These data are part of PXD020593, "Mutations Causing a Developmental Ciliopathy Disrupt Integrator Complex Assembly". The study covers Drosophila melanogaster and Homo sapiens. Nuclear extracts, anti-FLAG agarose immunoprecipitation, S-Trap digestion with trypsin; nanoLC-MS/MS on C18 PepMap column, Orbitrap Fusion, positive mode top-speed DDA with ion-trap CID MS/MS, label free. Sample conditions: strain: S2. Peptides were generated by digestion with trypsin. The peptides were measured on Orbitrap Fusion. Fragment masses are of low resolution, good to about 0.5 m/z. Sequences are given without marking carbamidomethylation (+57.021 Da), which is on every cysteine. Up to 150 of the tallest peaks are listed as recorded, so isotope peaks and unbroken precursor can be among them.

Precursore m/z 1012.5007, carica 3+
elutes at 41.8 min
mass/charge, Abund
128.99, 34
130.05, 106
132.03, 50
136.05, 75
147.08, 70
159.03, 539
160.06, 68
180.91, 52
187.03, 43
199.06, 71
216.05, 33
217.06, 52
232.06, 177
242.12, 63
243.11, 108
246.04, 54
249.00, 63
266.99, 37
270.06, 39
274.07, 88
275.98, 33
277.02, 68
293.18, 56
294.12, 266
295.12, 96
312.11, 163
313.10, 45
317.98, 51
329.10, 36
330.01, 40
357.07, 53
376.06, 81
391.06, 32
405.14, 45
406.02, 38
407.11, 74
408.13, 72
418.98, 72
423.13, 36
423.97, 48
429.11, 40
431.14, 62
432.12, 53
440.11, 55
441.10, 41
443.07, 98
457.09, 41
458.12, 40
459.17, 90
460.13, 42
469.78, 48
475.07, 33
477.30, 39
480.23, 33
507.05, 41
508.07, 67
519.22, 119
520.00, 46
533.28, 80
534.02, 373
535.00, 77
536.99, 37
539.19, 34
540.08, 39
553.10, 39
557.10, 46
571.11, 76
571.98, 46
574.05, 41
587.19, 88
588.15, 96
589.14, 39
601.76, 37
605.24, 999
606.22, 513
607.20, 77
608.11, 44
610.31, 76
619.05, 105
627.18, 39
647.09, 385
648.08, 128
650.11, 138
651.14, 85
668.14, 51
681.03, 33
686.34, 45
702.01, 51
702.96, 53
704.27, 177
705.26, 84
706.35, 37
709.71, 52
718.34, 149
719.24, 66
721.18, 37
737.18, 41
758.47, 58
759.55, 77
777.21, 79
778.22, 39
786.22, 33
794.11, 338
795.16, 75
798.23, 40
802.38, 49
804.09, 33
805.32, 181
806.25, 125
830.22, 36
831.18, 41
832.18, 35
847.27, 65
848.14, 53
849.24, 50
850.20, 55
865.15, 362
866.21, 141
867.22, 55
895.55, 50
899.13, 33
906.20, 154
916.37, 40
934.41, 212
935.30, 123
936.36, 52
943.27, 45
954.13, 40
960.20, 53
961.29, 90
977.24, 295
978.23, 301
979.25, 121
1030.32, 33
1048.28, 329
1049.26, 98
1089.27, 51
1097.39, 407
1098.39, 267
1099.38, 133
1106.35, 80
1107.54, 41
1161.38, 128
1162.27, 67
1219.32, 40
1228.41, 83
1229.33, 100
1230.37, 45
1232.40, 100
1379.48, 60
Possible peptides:
1) LYNQMSQIQLDTVSWMYETVPTLFK (confident)
Chemical formula: C139H211N31O41S2
Calculated monoisotopic mass: 3034.4820 Da
Intensity explained: 41%
From protein: Integrator complex subunit 1 (IntS1, Q9W1C5)
Precursor neutral mass: 3034.480 Da
Fragment assignments: 128.99 y1-H2O; 159.03 W immonium; 249.00 a2; 275.98 y2-H2O; 294.12 y2; 391.06 b3; 407.11 y3; 508.07 y4; 519.22 b4; 587.19 y5-H2O; 588.15 y5-NH3; 589.14 y5-NH3 iso1; 605.24 y5; 606.22 y5 iso1; 650.11 b5; 704.27 y6; 705.26 y6 iso1; 718.34 b12 2+; 737.18 b6; 805.32 y7; 847.27 b7-H2O; 865.15 b7; 866.21 b7 iso1; 916.37 y8-H2O; 934.41 y8; 935.30 y8 iso1; 978.23 b8; 979.25 b8 iso1; 1097.39 y9; 1098.39 y9 iso1; 1106.35 b9; 1107.54 b9 iso1; 1228.41 y10